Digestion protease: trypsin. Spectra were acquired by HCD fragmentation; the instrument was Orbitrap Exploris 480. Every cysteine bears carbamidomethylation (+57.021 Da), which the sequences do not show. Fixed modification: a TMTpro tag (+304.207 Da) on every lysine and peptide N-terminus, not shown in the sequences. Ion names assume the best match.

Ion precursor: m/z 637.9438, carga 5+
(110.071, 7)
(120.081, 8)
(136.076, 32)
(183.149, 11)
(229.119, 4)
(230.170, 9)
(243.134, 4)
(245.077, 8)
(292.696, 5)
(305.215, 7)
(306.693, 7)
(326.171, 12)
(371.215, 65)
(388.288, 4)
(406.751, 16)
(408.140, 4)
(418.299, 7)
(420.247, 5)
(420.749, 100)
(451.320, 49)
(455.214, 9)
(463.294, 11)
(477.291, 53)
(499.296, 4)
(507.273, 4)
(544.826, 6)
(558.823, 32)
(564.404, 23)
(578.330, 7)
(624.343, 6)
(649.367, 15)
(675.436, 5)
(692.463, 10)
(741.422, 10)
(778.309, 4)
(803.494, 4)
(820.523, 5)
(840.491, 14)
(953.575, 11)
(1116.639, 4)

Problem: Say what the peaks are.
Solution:
451.320,y1
564.404,y2
692.463,y3
820.523,y4
499.296,b2
306.693,b3^2
741.422,b4
371.215,b4^2
840.491,b5
420.749,b5^2
953.575,b6
477.291,b6^2
1116.639,b7
558.823,b7^2
624.343,b8^2
675.436,y3-NH3
803.494,y4-NH3
229.119,internal EV
243.134,internal LE
245.077,internal DE
326.171,internal PID
408.140,internal DEY
455.214,internal EPID
778.309,internal PIDEYC
110.071,immonium H
136.076,immonium Y
305.215,intact tag

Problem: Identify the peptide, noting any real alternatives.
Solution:
1. HGLEVIYMIEPIDEYCVQQLK (99%)

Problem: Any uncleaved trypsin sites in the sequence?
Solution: No.

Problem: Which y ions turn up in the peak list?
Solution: y1, y2, y3 and y4.